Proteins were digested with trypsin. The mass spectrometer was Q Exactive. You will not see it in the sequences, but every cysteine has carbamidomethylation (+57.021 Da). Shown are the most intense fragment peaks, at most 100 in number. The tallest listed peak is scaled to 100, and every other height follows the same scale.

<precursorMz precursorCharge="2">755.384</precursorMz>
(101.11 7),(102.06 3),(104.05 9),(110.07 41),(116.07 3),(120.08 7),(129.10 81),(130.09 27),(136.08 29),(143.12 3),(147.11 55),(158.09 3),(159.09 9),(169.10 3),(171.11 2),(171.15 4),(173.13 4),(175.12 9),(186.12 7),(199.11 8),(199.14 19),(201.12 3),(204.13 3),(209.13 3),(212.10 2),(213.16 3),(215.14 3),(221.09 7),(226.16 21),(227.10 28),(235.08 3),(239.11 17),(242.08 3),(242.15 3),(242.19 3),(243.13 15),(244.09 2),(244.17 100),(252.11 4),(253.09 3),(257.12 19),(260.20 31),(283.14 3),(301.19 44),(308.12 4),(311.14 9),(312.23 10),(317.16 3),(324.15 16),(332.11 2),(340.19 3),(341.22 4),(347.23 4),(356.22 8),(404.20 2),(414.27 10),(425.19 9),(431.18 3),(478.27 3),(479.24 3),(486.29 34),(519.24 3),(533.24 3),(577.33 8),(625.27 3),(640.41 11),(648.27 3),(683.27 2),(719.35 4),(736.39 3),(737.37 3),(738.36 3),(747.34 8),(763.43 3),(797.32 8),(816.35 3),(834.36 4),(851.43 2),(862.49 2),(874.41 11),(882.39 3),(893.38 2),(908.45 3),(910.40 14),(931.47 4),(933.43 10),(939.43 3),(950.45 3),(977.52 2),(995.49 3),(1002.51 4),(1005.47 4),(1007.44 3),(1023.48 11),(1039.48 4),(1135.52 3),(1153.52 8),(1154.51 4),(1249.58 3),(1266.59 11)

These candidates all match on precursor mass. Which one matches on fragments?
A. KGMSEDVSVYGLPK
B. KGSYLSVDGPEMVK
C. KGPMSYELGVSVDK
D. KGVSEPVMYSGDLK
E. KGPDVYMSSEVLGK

KGMSEDVSVYGLPK, option A. Match counts for b and y ions: 17 for A, 2 for B, 2 for C, 3 for D and 3 for E.

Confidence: 0.99
Peak labels: 101.11 (a(1)); 102.06 (E immonium); 104.05 (M immonium); 129.10 (y(1)-H2O); 130.09 (y(1)-NH3); 136.08 (Y immonium); 147.11 (y(1)); 169.10 (b(2)-NH3); 186.12 (b(2)); 226.16 (y(2)-H2O); 244.17 (y(2)); 317.16 (b(3)); 332.11 (int. SED); 404.20 (b(4)); 414.27 (y(4)); 431.18 (int. SEDV); 533.24 (b(5)); 577.33 (y(5)); 648.27 (b(6)); 747.34 (b(7)); 763.43 (y(7)); 816.35 (b(8)-H2O); 834.36 (b(8)); 862.49 (y(8)); 933.43 (b(9)); 977.52 (y(9)); 1135.52 (b(11)-H2O); 1153.52 (b(11)); 1249.58 (b(12)-NH3); 1266.59 (b(12))